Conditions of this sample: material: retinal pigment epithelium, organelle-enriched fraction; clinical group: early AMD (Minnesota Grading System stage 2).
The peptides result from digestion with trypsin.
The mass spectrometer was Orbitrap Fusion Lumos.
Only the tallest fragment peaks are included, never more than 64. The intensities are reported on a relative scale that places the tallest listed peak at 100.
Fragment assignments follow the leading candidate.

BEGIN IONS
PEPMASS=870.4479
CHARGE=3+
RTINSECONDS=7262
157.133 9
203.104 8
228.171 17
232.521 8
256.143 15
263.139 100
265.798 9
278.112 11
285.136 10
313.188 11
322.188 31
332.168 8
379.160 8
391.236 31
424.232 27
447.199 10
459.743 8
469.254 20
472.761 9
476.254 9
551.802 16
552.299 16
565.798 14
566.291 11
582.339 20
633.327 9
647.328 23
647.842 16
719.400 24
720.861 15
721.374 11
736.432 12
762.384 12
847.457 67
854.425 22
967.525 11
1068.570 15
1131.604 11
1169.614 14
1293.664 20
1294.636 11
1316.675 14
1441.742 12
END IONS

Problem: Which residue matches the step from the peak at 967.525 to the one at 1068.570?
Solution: Spacing 101.045 -> threonine (T), residue mass 101.048.

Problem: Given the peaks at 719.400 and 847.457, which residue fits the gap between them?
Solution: The residue mass of glutamine (Q) is 128.059, which matches the gap of 128.057.

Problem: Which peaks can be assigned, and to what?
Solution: 157.13 -> a2, 203.10 -> TT internal, 228.17 -> VK internal, 263.14 -> y2, 278.11 -> YN internal, 285.14 -> HF internal, 313.19 -> NVV internal, 322.19 -> b3, 379.16 -> TYN internal, 391.24 -> y3, 424.23 -> b7²⁺, 447.20 -> PWY internal, 469.25 -> b4, 472.76 -> b8²⁺, 476.25 -> YNVV internal, 565.80 -> b9²⁺, 582.34 -> b5, 647.33 -> b10²⁺, 719.40 -> b6, 720.86 -> b11²⁺, 762.38 -> b12-H2O²⁺, 847.46 -> b7, 967.53 -> y8, 1068.57 -> y9, 1169.61 -> y10, 1293.66 -> b10, 1316.68 -> y11

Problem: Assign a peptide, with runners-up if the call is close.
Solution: AIHFIHQPWYFTTTYNVVKPF
Estimated confidence: very high

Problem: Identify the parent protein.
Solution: Retinaldehyde-binding protein 1 (RLBP1, P12271), residues 237 to 257.

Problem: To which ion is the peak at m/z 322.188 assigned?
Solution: mz=322.188; ion=b3; description=the first 3 residues (AIH), charge 1+

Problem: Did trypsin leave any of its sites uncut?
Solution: No.